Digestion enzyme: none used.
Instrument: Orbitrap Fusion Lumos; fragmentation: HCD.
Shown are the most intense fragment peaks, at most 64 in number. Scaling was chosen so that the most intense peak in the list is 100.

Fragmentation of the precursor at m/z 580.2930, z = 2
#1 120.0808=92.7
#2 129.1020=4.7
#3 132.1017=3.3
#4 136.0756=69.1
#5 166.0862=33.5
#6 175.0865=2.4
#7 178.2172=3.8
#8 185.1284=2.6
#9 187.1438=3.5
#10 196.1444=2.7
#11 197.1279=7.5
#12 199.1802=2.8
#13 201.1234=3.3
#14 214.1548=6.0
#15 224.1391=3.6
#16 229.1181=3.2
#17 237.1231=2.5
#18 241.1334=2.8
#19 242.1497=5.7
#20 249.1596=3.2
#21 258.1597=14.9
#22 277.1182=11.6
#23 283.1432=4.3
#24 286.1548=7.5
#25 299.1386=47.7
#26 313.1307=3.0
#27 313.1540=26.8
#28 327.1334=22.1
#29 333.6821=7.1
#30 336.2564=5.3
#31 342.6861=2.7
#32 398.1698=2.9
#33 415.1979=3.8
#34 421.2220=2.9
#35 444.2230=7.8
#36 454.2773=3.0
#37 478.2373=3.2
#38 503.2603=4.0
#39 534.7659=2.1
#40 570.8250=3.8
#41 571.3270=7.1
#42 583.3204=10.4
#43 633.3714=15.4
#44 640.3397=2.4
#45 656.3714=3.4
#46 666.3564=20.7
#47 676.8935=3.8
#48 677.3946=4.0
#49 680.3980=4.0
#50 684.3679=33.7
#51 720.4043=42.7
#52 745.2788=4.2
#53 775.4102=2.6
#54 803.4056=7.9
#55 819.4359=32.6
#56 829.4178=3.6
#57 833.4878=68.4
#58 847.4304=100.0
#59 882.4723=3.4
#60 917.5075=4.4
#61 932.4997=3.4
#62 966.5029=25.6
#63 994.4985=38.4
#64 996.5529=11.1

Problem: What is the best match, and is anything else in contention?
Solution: RLPSETYFF
Reliability: 0.99

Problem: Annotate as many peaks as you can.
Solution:
847.43: b7
120.08: imm(F)
136.08: imm(Y)
994.50: b8
684.37: b6
166.09: y1
819.44: a7
313.15: y2
966.50: a8
666.36: b6-H2O
583.32: b5
333.68: b6-H2O++
829.42: b7-H2O
656.37: a6
454.28: b4
342.69: b6++
Further peaks fit a co-eluting peptide: YYISPRLTF/2 at m/z 580.31, with b2 327.13, y5 633.37, y6 720.40, y7 833.49, y8 996.55